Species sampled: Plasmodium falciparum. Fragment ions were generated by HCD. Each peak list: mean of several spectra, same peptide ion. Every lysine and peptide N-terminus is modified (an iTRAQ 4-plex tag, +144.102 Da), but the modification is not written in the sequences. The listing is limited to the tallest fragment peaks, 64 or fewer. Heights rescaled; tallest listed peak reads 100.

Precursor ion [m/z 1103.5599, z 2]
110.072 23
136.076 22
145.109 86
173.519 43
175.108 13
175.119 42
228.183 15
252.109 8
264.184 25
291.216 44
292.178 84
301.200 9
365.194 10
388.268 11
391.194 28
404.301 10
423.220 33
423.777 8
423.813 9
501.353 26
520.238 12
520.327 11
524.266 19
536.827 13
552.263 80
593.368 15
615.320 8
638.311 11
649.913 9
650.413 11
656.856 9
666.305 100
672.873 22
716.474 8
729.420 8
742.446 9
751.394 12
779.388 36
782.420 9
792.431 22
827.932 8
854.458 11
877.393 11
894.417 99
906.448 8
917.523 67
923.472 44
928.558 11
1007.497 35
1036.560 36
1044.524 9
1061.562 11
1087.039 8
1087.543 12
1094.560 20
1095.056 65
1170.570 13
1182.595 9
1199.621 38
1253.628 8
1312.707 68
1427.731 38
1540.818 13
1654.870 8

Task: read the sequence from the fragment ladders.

The 2+ precursor at m/z 1103.5599 corresponds to a neutral mass of 2205.105 Da.

y-ion series, C-terminus onward, starting at 19.018 (water plus a proton):
y1 175.119: +156.101 = R
y3 391.194: +216.075 = a mass that would fit C + L/I, or D + T, or E + S
y4 520.238: +129.044 = E
y5 792.431: +272.193 = K(+144.10)
y6 923.472: +131.041 = M
y7 1036.560: +113.088 = L/I
y8 1199.621: +163.061 = Y
y9 1312.707: +113.086 = L/I
y10 1427.731: +115.024 = D
y11 1540.818: +113.087 = L/I
y12 1654.870: +114.052 = N
Subtracting the last y ion from MH+: 551.24 = a stretch of undetermined residues

b series, reading in from the N-terminus, initial value a proton (1.007):
b1 292.178: +291.171 = F with the terminal +144.10
b2 423.220: +131.042 = M
b3 552.263: +129.043 = E
b4 666.305: +114.042 = N
b5 779.388: +113.083 = L/I
b6 894.417: +115.029 = D
b7 1007.497: +113.080 = L/I
b8 1170.570: +163.073 = Y

The steps fix FMENLDLYLMKE<gap 216.075>R, where a mass stands for residues that they leave open. Each L may be isoleucine.

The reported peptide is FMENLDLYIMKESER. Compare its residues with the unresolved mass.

The gap of 216.075 is SE, calculated 216.075.
Peptide mass: 2205.105 Da (calculated).

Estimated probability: 99%
Explained peaks: {"175.119": "y1", "391.194": "y3", "520.238": "y4", "792.431": "y5", "923.472": "y6", "1036.560": "y7", "1199.621": "y8", "1312.707": "y9", "656.856": "y9(2+)", "1427.731": "y10", "1540.818": "y11", "1654.870": "y12", "827.932": "y12(2+)", "292.178": "b1", "423.220": "b2", "552.263": "b3", "666.305": "b4", "779.388": "b5", "894.417": "b6", "1007.497": "b7", "1170.570": "b8", "906.448": "y6-NH3", "1182.595": "y8-NH3", "877.393": "b6-NH3", "264.184": "a1", "524.266": "a3", "638.311": "a4", "751.394": "a5", "1094.560": "precursor-H2O(2+)", "1095.056": "precursor-NH3(2+)", "136.076": "immonium Y", "145.109": "tag ion"}